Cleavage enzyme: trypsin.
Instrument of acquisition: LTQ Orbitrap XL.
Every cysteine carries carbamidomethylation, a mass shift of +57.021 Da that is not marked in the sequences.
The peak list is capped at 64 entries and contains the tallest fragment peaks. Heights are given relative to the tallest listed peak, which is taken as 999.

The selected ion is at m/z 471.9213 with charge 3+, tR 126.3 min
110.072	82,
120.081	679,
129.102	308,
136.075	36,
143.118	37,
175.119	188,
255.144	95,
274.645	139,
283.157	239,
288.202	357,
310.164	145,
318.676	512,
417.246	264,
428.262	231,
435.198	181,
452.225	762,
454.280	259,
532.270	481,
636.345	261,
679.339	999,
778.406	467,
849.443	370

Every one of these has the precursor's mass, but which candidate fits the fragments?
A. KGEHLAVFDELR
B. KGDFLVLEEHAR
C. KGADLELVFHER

A fits best.

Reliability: 0.99
Ion assignments:
679.339 → y_5
452.225 → b_4
120.081 → immonium F
318.676 → b_6^2+
532.270 → y_4
778.406 → y_6
849.443 → y_7
288.202 → y_2
417.246 → y_3
636.345 → b_6
283.157 → b_5^2+
175.119 → y_1
435.198 → b_4-NH3
310.164 → b_6-NH3^2+
274.645 → b_5-NH3^2+
110.072 → immonium H